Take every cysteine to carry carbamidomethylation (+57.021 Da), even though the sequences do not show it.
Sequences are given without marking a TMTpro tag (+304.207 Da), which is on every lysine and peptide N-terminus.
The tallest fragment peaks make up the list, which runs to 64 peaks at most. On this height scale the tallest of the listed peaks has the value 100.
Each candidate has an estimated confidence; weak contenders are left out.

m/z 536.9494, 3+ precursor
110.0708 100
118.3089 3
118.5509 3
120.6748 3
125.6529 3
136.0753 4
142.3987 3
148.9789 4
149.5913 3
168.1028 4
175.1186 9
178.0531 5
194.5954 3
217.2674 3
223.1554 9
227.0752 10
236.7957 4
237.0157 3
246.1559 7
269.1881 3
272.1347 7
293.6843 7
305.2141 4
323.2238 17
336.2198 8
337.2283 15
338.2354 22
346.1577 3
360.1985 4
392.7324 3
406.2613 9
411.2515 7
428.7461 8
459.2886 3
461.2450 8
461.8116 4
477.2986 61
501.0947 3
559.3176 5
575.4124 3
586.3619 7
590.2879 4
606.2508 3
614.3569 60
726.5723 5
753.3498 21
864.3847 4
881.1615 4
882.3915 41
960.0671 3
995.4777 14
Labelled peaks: [(175.1186, "y1"), (360.1985, "y3"), (461.2450, "y4"), (590.2879, "y5"), (753.3498, "y6"), (882.3915, "y7"), (995.4777, "y8"), (406.2613, "b1"), (477.2986, "b2"), (614.3569, "b3"), (428.7461, "b5(2+)"), (272.1347, "y2-NH3"), (864.3847, "y7-H2O"), (459.2886, "b2-H2O"), (586.3619, "a3"), (110.0708, "H immonium"), (136.0753, "Y immonium"), (305.2141, "intact tag")]
Matches:
- TAHIEYETANR	almost certain
Modified residues: only the fixed ones
Formula: C63[13C]7H110N18[15N]2O23
Calculated monoisotopic mass: 1607.8228 Da
Precursor mass error: +2.2 ppm
Share of listed intensity explained: 67%
Backbone bonds with an ion: 9 of 10
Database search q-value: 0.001
Precursor neutral mass: 1607.826 Da
Specificity: one end was not made by the enzyme

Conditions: Proteins were proteolysed with trypsin. The data come from Orbitrap Exploris 480. Where isotope peaks gave a fragment's charge, it was converted to its singly charged m/z.